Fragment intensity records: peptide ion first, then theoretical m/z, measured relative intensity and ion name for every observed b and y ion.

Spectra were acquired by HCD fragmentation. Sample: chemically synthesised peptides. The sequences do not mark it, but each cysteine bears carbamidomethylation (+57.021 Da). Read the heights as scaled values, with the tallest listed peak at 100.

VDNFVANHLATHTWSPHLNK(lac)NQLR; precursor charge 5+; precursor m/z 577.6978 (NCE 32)
[175.119] 60 <y1+>
[215.103] 52 <b2+>
[244.145] 27 <y5+++>
[288.203] 18 <y2+>
[329.146] 23 <b3+>
[416.262] 3 <y3+>
[422.735] 11 <y6++>
[530.305] 24 <y4+>
[536.264] 2 <b14+++>
[541.275] 1 <b10++>
[547.807] 5 <y8++>
[596.333] 49 <y9++>
[601.980] 12 <y14+++>
[643.311] 1 <b17+++>
[660.328] 19 <b12++>
[663.354] 20 <y16+++>
[709.040] 17 <y17+++>
[730.421] 8 <y5+>
[732.889] 14 <y11++>
[770.733] 100 <y19+++>
[783.413] 27 <y12++>
[803.756] 20 <y20+++>
[844.464] 49 <y6+>
[847.408] 2 <b15++>
[851.942] 6 <y13++>
[852.779] 9 <y21+++>
[866.426] 6 <b22+++>
[902.466] 7 <y14++>
[937.985] 35 <y15++>
[957.548] 16 <y7+>
[964.464] 3 <b17++>
[994.527] 19 <y16++>
[1063.056] 14 <y17++>
[1120.078] 6 <y18++>
[1191.659] 12 <y9+>
[1278.665] 1 <y21++>
[1278.691] 1 <y10+>

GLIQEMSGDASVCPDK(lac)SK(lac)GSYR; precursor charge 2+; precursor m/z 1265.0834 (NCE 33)
[171.113] 11 <b2+>
[175.119] 50 <y1+>
[284.197] 18 <b3+>
[482.236] 25 <y4+>
[541.298] 13 <b5+>
[682.352] 12 <y5+>
[769.384] 37 <y6+>
[969.500] 60 <y7+>
[1181.580] 100 <y9+>

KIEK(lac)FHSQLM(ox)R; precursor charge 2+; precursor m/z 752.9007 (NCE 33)
[175.119] 42 <y1+>
[242.186] 12 <b2+>
[322.154] 13 <y2+>
[371.229] 23 <b3+>
[435.238] 10 <y3+>
[467.732] 6 <y7++>
[535.785] 33 <b8++>
[563.297] 16 <y4+>
[567.790] 19 <y8++>
[571.345] 28 <b4+>
[592.327] 8 <b9++>
[632.311] 73 <y9++>
[650.329] 64 <y5+>
[688.853] 42 <y10++>
[718.413] 31 <b5+>
[787.388] 74 <y6+>
[855.472] 41 <b6+>
[934.456] 66 <y7+>
[942.504] 16 <b7+>
[1070.563] 100 <b8+>
[1134.572] 41 <y8+>
[1183.647] 16 <b9+>
[1263.615] 53 <y9+>
[1376.699] 20 <y10+>

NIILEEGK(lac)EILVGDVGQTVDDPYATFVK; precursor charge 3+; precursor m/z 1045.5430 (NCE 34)
[147.113] 12 <y1+>
[197.128] 2 <y3++>
[228.134] 67 <b2+>
[246.181] 10 <y2+>
[341.218] 53 <b3+>
[393.250] 19 <y3+>
[413.229] 1 <y7++>
[454.302] 15 <b4+>
[485.266] 6 <b8++>
[494.297] 25 <y4+>
[549.787] 3 <b9++>
[565.334] 16 <y5+>
[583.345] 12 <b5+>
[606.330] 2 <b10++>
[712.388] 8 <b6+>
[728.398] 5 <y6+>
[769.409] 3 <b7+>
[825.451] 100 <y7+>
[940.477] 21 <y8+>
[969.525] 15 <b8+>
[1055.504] 41 <y9+>
[1098.568] 35 <b9+>
[1154.573] 29 <y10+>
[1155.589] 24 <b21++>
[1211.652] 25 <b10+>
[1255.620] 31 <y11+>
[1324.736] 7 <b11+>
[1383.679] 4 <y12+>
[1440.701] 25 <y13+>
[1539.769] 4 <y14+>
[1654.796] 1 <y15+>
[1711.817] 7 <y16+>
[1810.886] 2 <y17+>

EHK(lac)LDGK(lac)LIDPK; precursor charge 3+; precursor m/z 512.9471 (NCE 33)
[147.113] 10 <y1+>
[244.166] 100 <y2+>
[267.109] 7 <b2+>
[359.193] 7 <y3+>
[467.225] 18 <b3+>
[472.277] 13 <y4+>
[476.740] 2 <b7++>
[479.266] 1 <y8++>
[580.309] 6 <b4+>
[585.361] 23 <y5+>
[695.336] 4 <b5+>
[752.357] 10 <b6+>
[785.477] 1 <y6+>
[842.498] 2 <y7+>
[952.473] 10 <b7+>
[1065.557] 3 <b8+>

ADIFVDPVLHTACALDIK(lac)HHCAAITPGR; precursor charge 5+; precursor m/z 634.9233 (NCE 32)
[165.100] 7 <y3++>
[175.119] 21 <y1+>
[187.071] 18 <b2+>
[272.166] 15 <y5++>
[300.155] 16 <b3+>
[329.193] 11 <y3+>
[430.241] 18 <y4+>
[447.224] 7 <b4+>
[543.325] 7 <y5+>
[546.292] 9 <b5+>
[554.295] 1 <b10++>
[604.819] 2 <b11++>
[660.336] 3 <y11++>
[684.687] 5 <b18+++>
[685.399] 11 <y7+>
[730.373] 4 <b19+++>
[755.872] 3 <b14++>
[812.414] 4 <b15++>
[857.440] 4 <b8+>
[866.452] 3 <y15++>
[875.772] 100 <y23+++>
[908.795] 4 <y24+++>
[914.456] 32 <b24+++>
[948.139] 2 <b25+++>
[980.490] 2 <b26+++>
[995.513] 4 <y26+++>
[1032.509] 1 <y18++>
[1319.664] 6 <y11+>

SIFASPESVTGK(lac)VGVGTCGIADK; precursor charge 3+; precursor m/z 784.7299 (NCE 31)
[147.113] 43 <y1+>
[167.092] 8 <y3++>
[201.123] 100 <b2+>
[252.145] 3 <y5++>
[262.140] 39 <y2+>
[333.177] 73 <y3+>
[348.192] 67 <b3+>
[382.684] 1 <y7++>
[419.229] 21 <b4+>
[460.729] 7 <y9++>
[489.240] 2 <y10++>
[503.282] 15 <y5+>
[506.261] 27 <b5+>
[603.314] 3 <b6+>
[638.825] 4 <b12++>
[663.313] 6 <y6+>
[667.343] 4 <y13++>
[688.359] 5 <b13++>
[717.867] 6 <y14++>
[732.356] 19 <b7+>
[764.361] 25 <y7+>
[766.404] 33 <b15++>
[819.388] 3 <b8+>
[821.382] 29 <y8+>
[977.472] 16 <y10+>
[1076.526] 61 <b11+>
[1276.642] 4 <b12+>
[1276.657] 1 <y12+>
[1333.678] 4 <y13+>
[1375.710] 2 <b13+>
[1432.732] 4 <b14+>
[1689.869] 1 <b17+>

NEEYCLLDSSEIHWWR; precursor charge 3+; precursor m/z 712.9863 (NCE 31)
[175.119] 74 <y1+>
[244.093] 100 <b2+>
[274.142] 1 <y3++>
[342.672] 4 <y4++>
[361.198] 42 <y2+>
[373.135] 30 <b3+>
[399.214] 15 <y5++>
[547.278] 38 <y3+>
[550.767] 24 <y8++>
[608.281] 14 <y9++>
[664.823] 10 <y10++>
[684.336] 54 <y4+>
[721.365] 27 <y11++>
[797.421] 18 <y5+>
[801.380] 13 <y12++>
[809.313] 1 <b6+>
[882.912] 13 <y13++>
[1013.495] 20 <y7+>
[1037.424] 1 <b8+>
[1100.527] 27 <y8+>
[1215.554] 39 <y9+>
[1328.638] 29 <y10+>
[1441.722] 4 <y11+>
[1601.753] 6 <y12+>